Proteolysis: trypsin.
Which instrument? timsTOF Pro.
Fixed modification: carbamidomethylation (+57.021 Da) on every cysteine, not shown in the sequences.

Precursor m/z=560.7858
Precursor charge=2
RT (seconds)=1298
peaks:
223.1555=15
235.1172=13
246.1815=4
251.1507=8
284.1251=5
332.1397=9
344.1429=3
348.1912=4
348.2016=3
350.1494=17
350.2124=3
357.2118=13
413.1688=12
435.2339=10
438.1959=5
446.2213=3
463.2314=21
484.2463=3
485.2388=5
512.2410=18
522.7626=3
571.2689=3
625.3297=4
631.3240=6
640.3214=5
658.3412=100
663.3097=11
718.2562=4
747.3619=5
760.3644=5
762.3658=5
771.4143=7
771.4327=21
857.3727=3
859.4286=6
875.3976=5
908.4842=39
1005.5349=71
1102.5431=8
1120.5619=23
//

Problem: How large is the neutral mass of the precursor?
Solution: With 1.00728 as the proton mass, (m/z − 1.00728) × 2 = 1119.557 Da.

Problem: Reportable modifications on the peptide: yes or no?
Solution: No reportable modification.

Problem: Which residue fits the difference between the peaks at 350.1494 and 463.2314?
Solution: They sit 113.0820 apart, and that matches leucine or isoleucine (L/I) (residue mass 113.0841).

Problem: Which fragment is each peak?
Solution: 246.1815 (y2), 658.3412 (y6), 771.4327 (y7), 908.4842 (y8), 1005.5349 (y9), 350.1494 (b3), 463.2314 (b4), 631.3240 (b6), 875.3976 (b8), 438.1959 (b8 2+), 357.2118 (y3-H2O), 640.3214 (y6-H2O), 332.1397 (b3-H2O), 857.3727 (b8-H2O), 435.2339 (a4), 1120.5619 (precursor), 223.1555 (int. HI-CO), 235.1172 (int. PH), 251.1507 (int. HI), 284.1251 (int. PAD), 344.1429 (int. DEV), 348.2016 (int. PHI), 413.1688 (int. PADE)

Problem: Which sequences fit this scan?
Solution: DPHIPADEVK [secure]

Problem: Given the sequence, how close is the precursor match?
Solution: The computed m/z is 560.7853; the error is therefore +0.9 ppm.